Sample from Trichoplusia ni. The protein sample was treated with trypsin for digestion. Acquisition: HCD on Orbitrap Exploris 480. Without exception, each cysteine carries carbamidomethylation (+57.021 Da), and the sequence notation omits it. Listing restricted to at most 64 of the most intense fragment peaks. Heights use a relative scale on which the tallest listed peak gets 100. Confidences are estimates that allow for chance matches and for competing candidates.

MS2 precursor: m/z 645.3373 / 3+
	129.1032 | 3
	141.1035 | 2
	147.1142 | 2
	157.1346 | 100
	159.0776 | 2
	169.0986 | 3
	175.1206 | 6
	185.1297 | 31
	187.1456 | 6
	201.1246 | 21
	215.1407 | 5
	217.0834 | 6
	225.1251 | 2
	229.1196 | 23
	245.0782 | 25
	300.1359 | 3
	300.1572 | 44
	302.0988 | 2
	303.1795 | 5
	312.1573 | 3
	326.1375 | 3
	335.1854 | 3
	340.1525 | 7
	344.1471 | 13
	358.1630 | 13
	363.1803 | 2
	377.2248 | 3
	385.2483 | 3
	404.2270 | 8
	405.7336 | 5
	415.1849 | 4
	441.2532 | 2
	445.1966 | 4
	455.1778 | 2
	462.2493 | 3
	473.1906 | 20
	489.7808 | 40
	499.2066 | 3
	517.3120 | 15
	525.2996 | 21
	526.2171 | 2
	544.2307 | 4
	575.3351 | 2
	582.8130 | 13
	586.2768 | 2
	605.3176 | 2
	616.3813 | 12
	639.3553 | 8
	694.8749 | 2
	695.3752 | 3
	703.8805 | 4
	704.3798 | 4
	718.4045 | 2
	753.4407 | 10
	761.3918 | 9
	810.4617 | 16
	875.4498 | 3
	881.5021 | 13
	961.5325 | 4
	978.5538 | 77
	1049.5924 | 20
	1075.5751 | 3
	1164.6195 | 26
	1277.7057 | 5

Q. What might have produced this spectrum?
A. AIDLDELDAPAGHVLTGAR
ID confidence: near certain
Close rivals: none found

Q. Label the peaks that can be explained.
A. 175.12 = y1; 303.18 = y3; 404.23 = y4; 517.31 = y5; 616.38 = y6; 753.44 = y7; 377.22 = y7^2; 810.46 = y8; 405.73 = y8^2; 881.50 = y9; 441.25 = y9^2; 978.55 = y10; 489.78 = y10^2; 1049.59 = y11; 525.30 = y11^2; 1164.62 = y12; 582.81 = y12^2; 1277.71 = y13; 639.36 = y13^2; 703.88 = y14^2; 761.39 = y15^2; 875.45 = y17^2; 185.13 = b2; 300.16 = b3; 961.53 = y10-NH3; 694.87 = y14-H2O^2; 157.13 = a2; 141.10 = internal-AP-CO; 159.08 = internal-TG; 169.10 = internal-AP; 187.15 = internal-LT-CO; 201.12 = internal-ID-CO; 215.14 = internal-LT; 217.08 = internal-DE-CO; 229.12 = internal-ID; 245.08 = internal-DE; 340.15 = internal-LDE-H2O; 344.15 = internal-DLD; 358.16 = internal-LDE; 363.18 = internal-PAGH; 462.25 = internal-PAGHV; 473.19 = internal-DLDE; 575.34 = internal-PAGHVL; 695.38 = y14-H2O^2 M+1; 704.38 = y14^2 M+1

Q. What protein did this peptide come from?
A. Uncharacterized protein LOC113498483 isoform X1 (LOC113498483, A0A7E5W108), residues 496 to 514.